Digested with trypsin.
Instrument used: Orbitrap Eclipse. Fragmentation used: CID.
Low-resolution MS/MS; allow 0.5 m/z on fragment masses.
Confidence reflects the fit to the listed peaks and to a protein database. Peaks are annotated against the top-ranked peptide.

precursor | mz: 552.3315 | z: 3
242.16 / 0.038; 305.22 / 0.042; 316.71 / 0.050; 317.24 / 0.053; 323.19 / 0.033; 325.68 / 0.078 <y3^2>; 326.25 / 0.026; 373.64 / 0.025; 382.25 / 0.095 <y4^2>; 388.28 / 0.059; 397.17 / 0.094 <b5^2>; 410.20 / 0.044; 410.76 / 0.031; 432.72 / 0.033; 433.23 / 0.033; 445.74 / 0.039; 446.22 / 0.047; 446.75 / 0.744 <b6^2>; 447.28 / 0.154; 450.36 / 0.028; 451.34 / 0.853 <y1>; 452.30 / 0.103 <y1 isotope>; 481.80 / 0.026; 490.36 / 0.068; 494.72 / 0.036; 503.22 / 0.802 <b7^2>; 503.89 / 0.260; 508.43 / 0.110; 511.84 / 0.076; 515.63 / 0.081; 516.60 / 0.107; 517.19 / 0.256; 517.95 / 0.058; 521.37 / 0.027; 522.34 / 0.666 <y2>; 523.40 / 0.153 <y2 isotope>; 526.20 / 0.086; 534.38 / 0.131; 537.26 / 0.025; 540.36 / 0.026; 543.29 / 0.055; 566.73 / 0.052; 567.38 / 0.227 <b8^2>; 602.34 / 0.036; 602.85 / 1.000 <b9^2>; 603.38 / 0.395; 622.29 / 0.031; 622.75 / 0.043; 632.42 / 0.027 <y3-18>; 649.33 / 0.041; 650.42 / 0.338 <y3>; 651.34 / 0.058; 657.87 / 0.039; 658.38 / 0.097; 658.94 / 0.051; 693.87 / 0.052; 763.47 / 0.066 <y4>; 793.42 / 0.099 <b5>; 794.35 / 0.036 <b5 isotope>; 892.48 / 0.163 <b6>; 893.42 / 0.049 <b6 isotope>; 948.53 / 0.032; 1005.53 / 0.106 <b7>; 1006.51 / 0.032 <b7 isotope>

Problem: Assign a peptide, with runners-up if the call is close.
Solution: (+304.21)-ATAMNVLQAK(+304.21)
How sure: 0.90
Also possible: (+304.21)-M(+15.99)AQLLQAQK(+304.21) 0.05
Another sequence also explains some of the peaks.

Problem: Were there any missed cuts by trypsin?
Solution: The peptide contains none.

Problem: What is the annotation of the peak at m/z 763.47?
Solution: The peak at m/z 763.47 comes from y4, that is, the last 4 residues (LQAK), charge 1+.